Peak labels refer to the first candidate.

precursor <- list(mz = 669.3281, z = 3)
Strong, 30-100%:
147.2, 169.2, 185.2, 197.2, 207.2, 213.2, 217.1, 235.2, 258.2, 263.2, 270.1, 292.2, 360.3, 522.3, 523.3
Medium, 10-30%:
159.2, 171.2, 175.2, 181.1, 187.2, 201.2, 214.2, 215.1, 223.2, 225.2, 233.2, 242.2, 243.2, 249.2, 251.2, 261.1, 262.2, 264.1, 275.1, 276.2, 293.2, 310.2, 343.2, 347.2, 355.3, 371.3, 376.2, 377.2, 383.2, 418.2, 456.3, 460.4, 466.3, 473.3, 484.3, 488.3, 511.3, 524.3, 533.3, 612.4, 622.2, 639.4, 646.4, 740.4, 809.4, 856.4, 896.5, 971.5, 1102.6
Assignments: y1 147.2 | y2 276.2 | y3 347.2 | y4 418.2 | y5 533.3 | y6 646.4 | y7 809.4 | y8 896.5 | b5 2+ 235.2 | b7 639.4 | b8 740.4
Peptide: GAKPDGLTPDGTSYLDAAEK
Estimated confidence: 99%
Modified residues: none; Precursor error: -0.8 ppm; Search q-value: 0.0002; Source protein: Myotrophin (551350, A0A7M7RAC1); Measured neutral mass: 2004.962 Da; Stretches of unproven order: G1-D5, G6-L7, P9-T12

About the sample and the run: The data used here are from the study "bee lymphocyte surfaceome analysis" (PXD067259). The sample was obtained from Apis mellifera. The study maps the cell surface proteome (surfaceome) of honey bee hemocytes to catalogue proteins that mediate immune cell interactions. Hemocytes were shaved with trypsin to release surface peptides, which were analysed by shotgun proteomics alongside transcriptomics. Conditions of this sample: material: hemocytes; extract: cell-surface tryptic shaving peptides. Protease used: trypsin. Fragmentation was carried out by HCD, with Orbitrap Exploris 240 as the instrument. Expect fragment mass errors of up to 0.5 m/z.